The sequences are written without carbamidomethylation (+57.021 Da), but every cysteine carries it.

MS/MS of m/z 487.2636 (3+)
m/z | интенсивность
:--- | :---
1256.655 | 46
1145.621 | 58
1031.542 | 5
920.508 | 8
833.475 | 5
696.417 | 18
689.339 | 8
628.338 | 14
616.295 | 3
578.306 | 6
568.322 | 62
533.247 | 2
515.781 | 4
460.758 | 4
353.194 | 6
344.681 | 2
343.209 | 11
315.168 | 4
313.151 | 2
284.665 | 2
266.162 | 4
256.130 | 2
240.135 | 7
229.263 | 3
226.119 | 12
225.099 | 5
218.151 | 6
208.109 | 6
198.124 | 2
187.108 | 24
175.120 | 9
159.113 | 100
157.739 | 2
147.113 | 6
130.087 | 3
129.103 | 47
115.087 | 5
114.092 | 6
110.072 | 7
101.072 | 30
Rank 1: SVQPQSHKPQPAR
Confidence in the match: confident, 99%
Not ruled out: nothing close
Mods: none
Elemental formula: C62H102N22O19
Precursor mass error: -0.1 ppm
Explained intensity: 81%
Bonds covered: 8 of 12
From protein: La-related protein 1 (Larp1, Q6ZQ58)
Position in protein: 159-171
Observed mass: 1458.769 Da
Order not fixed by the main ion series: S1-V2, P4-Q5, P9-Q10, P11-A12
Labelled peaks:
175.12  y1
343.21  y3
568.32  y5
284.67  y5^2
696.42  y6
833.48  y7
920.51  y8
460.76  y8^2
1145.62  y10
187.11  b2
315.17  b3
1031.54  y9-17
515.78  y9-18^2
1256.66  y11-17
628.34  y11-18^2
159.11  a2
198.12  internal QP-28
225.10  internal SH
226.12  internal QP
266.16  internal HK
313.15  internal PQS
353.19  internal SHK
578.31  internal PQSHK
101.07  imm(Q)
110.07  imm(H)

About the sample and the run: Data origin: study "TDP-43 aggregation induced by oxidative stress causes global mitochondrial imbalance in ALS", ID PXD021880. The sample comes from Mus musculus. The proteins had been digested by trypsin. Mass spectrometer used: Q Exactive HF. Note that fragments of known charge are reported as if singly charged.